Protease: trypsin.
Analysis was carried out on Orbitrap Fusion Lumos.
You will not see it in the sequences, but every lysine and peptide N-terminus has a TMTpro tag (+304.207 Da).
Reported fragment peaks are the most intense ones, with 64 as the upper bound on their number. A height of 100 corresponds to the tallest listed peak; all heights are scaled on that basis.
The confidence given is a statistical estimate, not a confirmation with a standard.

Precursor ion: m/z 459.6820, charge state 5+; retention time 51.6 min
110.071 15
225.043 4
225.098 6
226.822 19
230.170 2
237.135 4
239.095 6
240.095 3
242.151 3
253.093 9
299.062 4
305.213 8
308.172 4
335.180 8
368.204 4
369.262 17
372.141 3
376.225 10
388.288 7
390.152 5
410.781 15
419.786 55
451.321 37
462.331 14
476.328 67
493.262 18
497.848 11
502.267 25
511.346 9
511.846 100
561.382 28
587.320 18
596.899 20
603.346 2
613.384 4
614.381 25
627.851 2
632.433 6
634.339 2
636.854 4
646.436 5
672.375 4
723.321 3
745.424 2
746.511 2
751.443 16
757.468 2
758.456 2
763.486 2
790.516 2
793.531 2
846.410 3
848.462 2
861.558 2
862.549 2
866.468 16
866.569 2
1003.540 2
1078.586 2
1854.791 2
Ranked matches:
1) KTLAVAVHN[+0.9840]HYK (confidence 0.99)
Modified residues: deamidation on N9 | Elemental formula: C87[13C]21H175N21[15N]6O26 | Precursor mass error: +0.3 ppm | Explained intensity: 79% | Bond coverage: 11 of 11 | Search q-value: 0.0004 | Species: Bdellovibrio bacteriovorus | Measured neutral mass: 2293.374 Da
Annotated peaks: 511.846 (b(4)++); 476.328 (b(3)++); 419.786 (b(2)++); 451.321 (y(1)+); 561.382 (b(5)++); 502.267 (y(5)++); 614.381 (y(2)+); 596.899 (b(6)++); 587.320 (y(7)++); 369.262 (b(1)++); 751.443 (y(3)+); 866.468 (y(4)+); 110.071 (H immonium); 410.781 (b(2)-H2O++); 376.225 (y(3)++); 253.093 (int. HN[+0.9840]); 305.213 (intact tag); 335.180 (y(5)+++); 225.098 (int. HN[+0.9840]-CO); 390.152 (int. HN[+0.9840]H); 646.436 (b(7)++); 237.135 (int. VH); 672.375 (y(9)++); 636.854 (y(8)++); 308.172 (int. AVH); 368.204 (y(6)+++); 242.151 (int. AVA); 848.462 (y(4)-H2O+)